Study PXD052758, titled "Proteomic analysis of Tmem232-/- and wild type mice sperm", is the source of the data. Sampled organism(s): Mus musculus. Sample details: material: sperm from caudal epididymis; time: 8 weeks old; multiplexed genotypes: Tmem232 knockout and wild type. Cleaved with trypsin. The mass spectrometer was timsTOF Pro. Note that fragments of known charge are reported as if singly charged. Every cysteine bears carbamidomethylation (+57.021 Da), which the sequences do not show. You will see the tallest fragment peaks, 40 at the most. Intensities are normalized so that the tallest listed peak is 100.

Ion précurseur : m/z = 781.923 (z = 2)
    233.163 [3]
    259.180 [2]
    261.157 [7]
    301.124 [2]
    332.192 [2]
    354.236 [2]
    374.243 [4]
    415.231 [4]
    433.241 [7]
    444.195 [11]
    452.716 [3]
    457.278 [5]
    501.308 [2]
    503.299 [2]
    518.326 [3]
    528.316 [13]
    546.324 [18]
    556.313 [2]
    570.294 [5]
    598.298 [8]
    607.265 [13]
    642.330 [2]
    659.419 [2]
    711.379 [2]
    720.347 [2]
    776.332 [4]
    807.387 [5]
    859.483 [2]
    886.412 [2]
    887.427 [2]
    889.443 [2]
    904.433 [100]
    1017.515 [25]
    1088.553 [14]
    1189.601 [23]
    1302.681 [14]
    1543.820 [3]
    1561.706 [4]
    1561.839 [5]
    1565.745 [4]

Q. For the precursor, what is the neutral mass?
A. It is 1561.831 Da, since (m/z − 1.00728) × 2 gives that value.

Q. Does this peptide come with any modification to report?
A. None to report.

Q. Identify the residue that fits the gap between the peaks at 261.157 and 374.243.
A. The observed gap, 113.086, agrees with the residue mass of leucine or isoleucine (L/I), 113.084.

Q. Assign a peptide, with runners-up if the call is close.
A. FIITALPSIYHCK (99%)

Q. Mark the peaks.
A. a2+ = 233.163, b2+ = 261.157, b3+ = 374.243, y7++ = 452.716, b4-H2O+ = 457.278, b5-H2O+ = 528.316, b5+ = 546.324, internal PSIYH = 598.298, y4+ = 607.265, y5+ = 720.347, y6+ = 807.387, y7-H2O+ = 886.412, y7+ = 904.433, y8+ = 1017.515, y9+ = 1088.553, y10+ = 1189.601, y11+ = 1302.681

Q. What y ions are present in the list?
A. y4, y5, y6, y7, y8, y9, y10 and y11.

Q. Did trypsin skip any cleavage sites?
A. The peptide contains none.

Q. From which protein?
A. Thioredoxin-related transmembrane protein 1 (Tmx1, Q8VBT0), residues 95 to 107.

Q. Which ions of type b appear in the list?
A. b2, b3 and b5.